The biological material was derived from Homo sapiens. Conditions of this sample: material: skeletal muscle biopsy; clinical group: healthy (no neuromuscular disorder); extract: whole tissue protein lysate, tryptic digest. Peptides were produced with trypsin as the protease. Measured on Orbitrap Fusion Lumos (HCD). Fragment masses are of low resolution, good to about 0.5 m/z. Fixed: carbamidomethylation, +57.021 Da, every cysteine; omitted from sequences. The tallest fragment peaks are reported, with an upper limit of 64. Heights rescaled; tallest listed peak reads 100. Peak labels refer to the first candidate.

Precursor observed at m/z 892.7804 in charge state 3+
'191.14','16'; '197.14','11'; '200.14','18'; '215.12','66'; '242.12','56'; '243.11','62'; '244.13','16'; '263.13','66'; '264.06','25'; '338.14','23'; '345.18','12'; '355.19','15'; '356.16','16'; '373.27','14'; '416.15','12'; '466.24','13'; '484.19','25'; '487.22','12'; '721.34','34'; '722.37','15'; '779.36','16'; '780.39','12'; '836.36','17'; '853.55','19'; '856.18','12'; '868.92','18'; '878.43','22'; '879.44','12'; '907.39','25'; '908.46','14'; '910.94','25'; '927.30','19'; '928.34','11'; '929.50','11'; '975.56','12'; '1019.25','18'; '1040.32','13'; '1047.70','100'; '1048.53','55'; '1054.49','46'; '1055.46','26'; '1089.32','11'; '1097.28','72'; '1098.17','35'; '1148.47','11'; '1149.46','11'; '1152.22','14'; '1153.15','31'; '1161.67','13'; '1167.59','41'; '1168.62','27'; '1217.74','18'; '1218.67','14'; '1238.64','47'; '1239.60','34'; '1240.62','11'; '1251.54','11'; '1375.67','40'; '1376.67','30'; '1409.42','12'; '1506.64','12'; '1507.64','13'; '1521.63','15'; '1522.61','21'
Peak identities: {"215.12": "a2", "243.11": "b2", "338.14": "b3-H2O", "345.18": "y3", "356.16": "b3", "416.15": "y4", "466.24": "b4-H2O", "484.19": "b4", "487.22": "y5", "721.34": "y7", "722.37": "y7 13C", "836.36": "y8", "853.55": "y16++", "907.39": "y9", "908.46": "y9 13C", "910.94": "y17++", "975.56": "y18++", "1019.25": "y19++", "1047.70": "y20++", "1054.49": "y10", "1055.46": "y10 13C", "1097.28": "y21++", "1152.22": "y22-H2O++", "1167.59": "y11", "1168.62": "y11 13C", "1217.74": "y23++", "1238.64": "y12", "1239.60": "y12 13C", "1251.54": "b24++", "1375.67": "y13", "1376.67": "y13 13C", "1506.64": "y14", "1507.64": "y14 13C"}
Candidate sequences:
1) EILQVGSEDAQMHALFADSFAALGR (confidence 0.90)
Modified residues: none
Elemental formula: C117H182N32O38S
Monoisotopic mass: 2675.3014 Da
Backbone bonds with an ion: 20 of 24
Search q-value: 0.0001
Protein: Sestrin-1 (SESN1, Q9Y6P5)
Location: 56-80
Organism: Homo sapiens
Precursor neutral mass: 2675.319 Da